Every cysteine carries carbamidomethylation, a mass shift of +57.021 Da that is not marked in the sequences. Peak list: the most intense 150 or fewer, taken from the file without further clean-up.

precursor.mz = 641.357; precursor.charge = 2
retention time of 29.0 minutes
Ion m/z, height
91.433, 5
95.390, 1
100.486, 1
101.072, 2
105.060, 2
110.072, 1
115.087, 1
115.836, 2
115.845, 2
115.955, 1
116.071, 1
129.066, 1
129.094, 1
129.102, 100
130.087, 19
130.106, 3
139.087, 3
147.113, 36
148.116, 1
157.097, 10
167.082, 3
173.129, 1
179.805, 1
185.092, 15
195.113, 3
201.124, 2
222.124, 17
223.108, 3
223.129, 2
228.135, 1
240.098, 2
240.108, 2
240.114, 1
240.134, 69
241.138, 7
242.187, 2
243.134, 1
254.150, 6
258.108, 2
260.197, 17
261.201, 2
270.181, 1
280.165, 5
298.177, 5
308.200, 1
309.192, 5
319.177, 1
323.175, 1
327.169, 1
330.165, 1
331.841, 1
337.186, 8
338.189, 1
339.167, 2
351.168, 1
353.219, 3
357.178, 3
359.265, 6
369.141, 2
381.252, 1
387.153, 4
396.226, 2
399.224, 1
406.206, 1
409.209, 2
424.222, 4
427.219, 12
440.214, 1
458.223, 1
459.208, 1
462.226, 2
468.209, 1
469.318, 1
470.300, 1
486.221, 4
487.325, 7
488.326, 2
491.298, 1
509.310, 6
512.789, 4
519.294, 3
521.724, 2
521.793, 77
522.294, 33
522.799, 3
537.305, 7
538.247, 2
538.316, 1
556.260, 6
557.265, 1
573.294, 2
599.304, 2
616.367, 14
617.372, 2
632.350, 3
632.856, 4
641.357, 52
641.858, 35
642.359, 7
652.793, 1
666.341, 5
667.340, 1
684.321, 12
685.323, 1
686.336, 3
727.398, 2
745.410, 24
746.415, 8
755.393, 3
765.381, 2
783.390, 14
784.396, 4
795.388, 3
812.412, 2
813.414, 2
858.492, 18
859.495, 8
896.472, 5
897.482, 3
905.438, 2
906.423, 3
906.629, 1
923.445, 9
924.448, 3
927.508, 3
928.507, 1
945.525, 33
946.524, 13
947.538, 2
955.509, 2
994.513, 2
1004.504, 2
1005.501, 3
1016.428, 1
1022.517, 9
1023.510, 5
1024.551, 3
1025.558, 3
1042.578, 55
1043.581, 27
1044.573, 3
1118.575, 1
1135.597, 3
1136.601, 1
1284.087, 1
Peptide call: (-17.03)-QKPSLEEQVIK
Match probability: 0.99
Mods: cyclisation to pyroglutamate on the N-terminus
Monoisotopic mass: 1280.6976 Da
Share of listed intensity explained: 88%
Cleavages seen: 9 of 10
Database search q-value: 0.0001
Source protein: Kinectin (Ktn1, Q61595)
Residues: 121-131
Measured neutral mass: 1280.699 Da
Stretches of unproven order: Q1-K2
Labelled peaks:
mz,ion
129.102,y1-H2O
521.793,y9 2+
240.134,b2
1042.578,y9
641.357,p 2+
147.113,y1
641.858,p 2+ isotope
522.294,y9 2+ isotope
945.525,y8
1043.581,y9 isotope
745.410,y6
130.087,y1-NH3
858.492,y7
260.197,y2
222.124,b2-H2O
185.092,internal-PS
616.367,y5
946.524,y8 isotope
684.321,internal-PSLEEQ
427.219,internal-PSLE
157.097,internal-PS-CO
923.445,b8
1022.517,b9
859.495,y7 isotope
746.415,y6 isotope
337.186,b3
537.305,b5
642.359,p 2+ 2nd isotope
241.138,b2 isotope
487.325,y4
359.265,y3
556.260,internal-PSLEE
509.310,a5
666.341,b6
280.165,internal-PSL-H2O
309.192,a3
298.177,internal-PSL
486.221,internal-EEQV
512.789,y9-H2O 2+
632.856,p-H2O 2+ isotope
387.153,internal-EEQ
424.222,b4
795.388,b7
522.799,y9 2+ 2nd isotope
927.508,y8-H2O
130.106,y1-H2O isotope
924.448,b8 isotope
167.082,internal-PS-H2O
223.108,b2-NH3
357.178,internal-EQV
906.423,b8-NH3
632.350,p-H2O 2+
1005.501,b9-H2O isotope
519.294,b5-H2O
1135.597,b10
240.098,internal-EQ-H2O
339.167,internal-EQV-H2O
261.201,y2 isotope
617.372,y5 isotope
1004.504,b9-H2O
462.226,b8 2+
396.226,a4
242.187,y2-H2O
101.072,imm Q
258.108,internal-EQ
369.141,internal-EEQ-H2O
727.398,y6-H2O
223.129,b2-H2O isotope
905.438,b8-H2O
488.326,y4 isotope
201.124,internal-SL
557.265,internal-PSLEE isotope
1118.575,b10-NH3
243.134,internal-LE
685.323,internal-PSLEEQ isotope
470.300,y4-NH3
319.177,b3-H2O
1136.601,b10 isotope
330.165,internal-SLE
228.135,internal-QV
459.208,internal-SLEE
338.189,b3 isotope
406.206,b4-H2O
928.507,y8-H2O isotope
148.116,y1 isotope
667.340,b6 isotope
173.129,internal-SL-CO

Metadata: Material from Mus musculus was analysed. Recorded for this sample: strain: B16F10; material: cells; genotype: stable expression of TurboID-MFN2; extract: streptavidin pull-down of biotinylated proteins. The digesting enzyme was trypsin. MS/MS on Q Exactive, fragmentation by HCD.